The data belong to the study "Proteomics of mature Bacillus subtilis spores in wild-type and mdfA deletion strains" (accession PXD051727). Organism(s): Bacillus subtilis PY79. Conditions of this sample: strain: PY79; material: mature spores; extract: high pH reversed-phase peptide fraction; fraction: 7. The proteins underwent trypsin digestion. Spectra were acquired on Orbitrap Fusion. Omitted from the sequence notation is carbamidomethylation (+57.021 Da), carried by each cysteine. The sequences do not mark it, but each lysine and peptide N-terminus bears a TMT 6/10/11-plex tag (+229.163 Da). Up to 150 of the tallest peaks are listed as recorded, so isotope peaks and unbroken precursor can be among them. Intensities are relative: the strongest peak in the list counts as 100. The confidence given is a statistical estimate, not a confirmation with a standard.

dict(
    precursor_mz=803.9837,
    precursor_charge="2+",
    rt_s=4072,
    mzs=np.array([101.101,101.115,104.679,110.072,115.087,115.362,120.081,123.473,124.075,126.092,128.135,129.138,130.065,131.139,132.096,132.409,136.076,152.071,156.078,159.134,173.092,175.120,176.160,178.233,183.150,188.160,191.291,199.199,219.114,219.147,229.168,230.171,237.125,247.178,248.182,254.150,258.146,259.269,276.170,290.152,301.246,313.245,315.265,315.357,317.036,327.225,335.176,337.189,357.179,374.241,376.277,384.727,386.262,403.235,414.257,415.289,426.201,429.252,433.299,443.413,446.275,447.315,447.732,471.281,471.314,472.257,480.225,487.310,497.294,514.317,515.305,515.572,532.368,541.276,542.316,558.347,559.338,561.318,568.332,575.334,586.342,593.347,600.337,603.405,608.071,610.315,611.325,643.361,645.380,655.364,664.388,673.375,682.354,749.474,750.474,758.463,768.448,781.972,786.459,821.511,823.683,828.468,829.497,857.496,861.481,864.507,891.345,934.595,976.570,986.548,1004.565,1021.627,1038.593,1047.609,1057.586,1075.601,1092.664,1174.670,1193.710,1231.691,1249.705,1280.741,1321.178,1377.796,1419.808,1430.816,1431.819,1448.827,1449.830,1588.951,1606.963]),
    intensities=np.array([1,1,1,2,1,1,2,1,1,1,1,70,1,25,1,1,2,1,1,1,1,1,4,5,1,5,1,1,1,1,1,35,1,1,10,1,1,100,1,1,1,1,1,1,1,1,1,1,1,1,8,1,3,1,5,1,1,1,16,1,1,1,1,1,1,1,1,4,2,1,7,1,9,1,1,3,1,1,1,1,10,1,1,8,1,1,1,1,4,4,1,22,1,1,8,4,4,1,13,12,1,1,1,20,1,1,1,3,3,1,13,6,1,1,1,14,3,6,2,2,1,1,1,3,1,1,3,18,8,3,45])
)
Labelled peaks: {"376.277": "y1 +K", "433.299": "y2 +G", "532.368": "y3 +V", "603.405": "y4 +A", "750.474": "y5 +F", "821.511": "y6 +A", "934.595": "y7 +I", "1021.627": "y8 +S", "1092.664": "y9 +A", "1193.710": "y10 +T", "1280.741": "y11 +S", "327.225": "b1 +P", "414.257": "b2 +S", "515.305": "b3 +T", "586.342": "b4 +A", "673.375": "b5 +S", "786.459": "b6 +I", "857.496": "b7 +A", "1004.565": "b8 +F", "1075.601": "b9 +A", "1174.670": "b10 +V", "1231.691": "b11 +G", "415.289": "y2-18", "497.294": "b3-18", "568.332": "b4-18", "655.364": "b5-18", "768.448": "b6-18", "986.548": "b8-18", "1057.586": "b9-18", "386.262": "a2", "487.310": "a3", "558.347": "a4", "645.380": "a5", "758.463": "a6", "829.497": "a7", "976.570": "a8", "1047.609": "a9", "1606.963": "precursor", "173.092": "int. TA", "219.114": "int. AF", "290.152": "int. AFA", "403.235": "int. IAFA", "120.081": "immonium F", "230.171": "intact tag", "128.135": "reporter ion", "129.138": "reporter ion", "131.139": "reporter ion"}
Peptide matches: {"PSTASIAFAVGK": 0.99}
Cleavages seen: 11 of 11
From protein: Putative sporulation hydrolase CotR (cotR, O06996)
Location: 177-188
Termini: one end was not made by the enzyme
Residues whose order the peaks leave open: none